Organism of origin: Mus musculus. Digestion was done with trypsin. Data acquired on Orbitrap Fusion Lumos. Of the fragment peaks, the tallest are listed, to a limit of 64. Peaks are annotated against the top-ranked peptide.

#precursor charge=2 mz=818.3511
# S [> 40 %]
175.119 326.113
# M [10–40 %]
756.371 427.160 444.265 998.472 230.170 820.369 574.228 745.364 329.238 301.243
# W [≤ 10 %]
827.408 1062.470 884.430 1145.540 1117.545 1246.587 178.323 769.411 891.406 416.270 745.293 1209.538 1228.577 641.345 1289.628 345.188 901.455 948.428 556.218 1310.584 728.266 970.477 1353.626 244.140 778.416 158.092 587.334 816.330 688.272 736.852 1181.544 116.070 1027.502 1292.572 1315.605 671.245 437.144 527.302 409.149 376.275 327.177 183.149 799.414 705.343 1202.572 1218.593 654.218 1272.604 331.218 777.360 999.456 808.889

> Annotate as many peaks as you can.
158.09 -> y1-NH3, 175.12 -> y1, 230.17 -> tag ion, 301.24 -> a1, 326.11 -> y2, 329.24 -> b1, 409.15 -> y3-H2O, 416.27 -> a2, 427.16 -> y3, 444.27 -> b2, 527.30 -> b3-CH4SO, 556.22 -> y4-H2O, 574.23 -> y4, 641.35 -> b4-CH4SO, 671.25 -> y5-NH3, 688.27 -> y5, 705.34 -> b4, 728.27 -> y6-NH3, 745.29 -> y6, 756.37 -> b5-CH4SO, 816.33 -> y7, 820.37 -> b5, 827.41 -> b6-CH4SO, 884.43 -> b7-CH4SO, 891.41 -> b6, 948.43 -> b7, 998.47 -> b8-CH4SO, 1062.47 -> b8, 1145.54 -> b9-CH4SO, 1181.54 -> a9, 1209.54 -> b9, 1246.59 -> b10-CH4SO, 1292.57 -> b10-H2O, 1310.58 -> b10

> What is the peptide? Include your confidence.
[TMT6plex]-VDM[Oxidation]NDAGNFTC[Trioxidation]R (fairly confident)

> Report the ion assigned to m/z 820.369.
Identity of m/z 820.369: b5 - the first 5 residues (VDMND), charge 1+.